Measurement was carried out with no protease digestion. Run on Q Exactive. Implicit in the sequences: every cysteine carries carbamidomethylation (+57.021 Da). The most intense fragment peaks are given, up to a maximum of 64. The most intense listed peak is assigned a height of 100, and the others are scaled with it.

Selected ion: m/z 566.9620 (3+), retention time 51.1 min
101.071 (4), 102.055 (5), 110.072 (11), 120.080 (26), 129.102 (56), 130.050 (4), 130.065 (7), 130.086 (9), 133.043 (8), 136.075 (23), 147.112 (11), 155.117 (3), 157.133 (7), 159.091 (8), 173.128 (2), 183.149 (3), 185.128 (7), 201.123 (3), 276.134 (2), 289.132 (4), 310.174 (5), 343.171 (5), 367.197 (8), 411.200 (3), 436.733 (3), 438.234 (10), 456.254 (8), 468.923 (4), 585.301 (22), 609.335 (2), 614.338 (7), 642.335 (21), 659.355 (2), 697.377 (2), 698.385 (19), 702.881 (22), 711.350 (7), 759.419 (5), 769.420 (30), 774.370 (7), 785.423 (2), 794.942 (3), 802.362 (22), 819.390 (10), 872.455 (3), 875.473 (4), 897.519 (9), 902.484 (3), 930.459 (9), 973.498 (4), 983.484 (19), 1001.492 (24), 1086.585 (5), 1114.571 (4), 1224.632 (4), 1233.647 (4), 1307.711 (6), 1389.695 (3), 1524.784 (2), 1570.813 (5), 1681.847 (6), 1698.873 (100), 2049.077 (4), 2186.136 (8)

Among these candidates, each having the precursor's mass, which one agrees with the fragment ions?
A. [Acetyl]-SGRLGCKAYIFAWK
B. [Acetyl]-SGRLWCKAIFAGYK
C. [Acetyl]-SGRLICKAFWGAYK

B. Matched b and y ion counts: 7 for A, 18 for B and 8 for C.

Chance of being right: 0.99
Annotation:
* 102.06 = a1
* 120.08 = immonium F
* 129.10 = y1-H2O
* 130.05 = b1
* 130.09 = y1-NH3
* 133.04 = immonium C(cam)
* 136.08 = immonium Y
* 147.11 = y1
* 157.13 = internal AI-CO
* 159.09 = immonium W
* 185.13 = internal AI
* 276.13 = internal FAG
* 289.13 = internal CK
* 310.17 = y2
* 343.17 = b3
* 367.20 = y3
* 438.23 = y4
* 456.25 = b4
* 585.30 = y5
* 614.34 = a5
* 642.34 = b5
* 698.39 = y6
* 769.42 = y7
* 774.37 = a6
* 785.42 = y13^2
* 802.36 = b6
* 897.52 = y8
* 930.46 = b7
* 973.50 = a8
* 983.48 = b8-H2O
* 1001.49 = b8
* 1086.59 = a9
* 1114.57 = b9
* 1389.70 = b12
* 1698.87 = precursor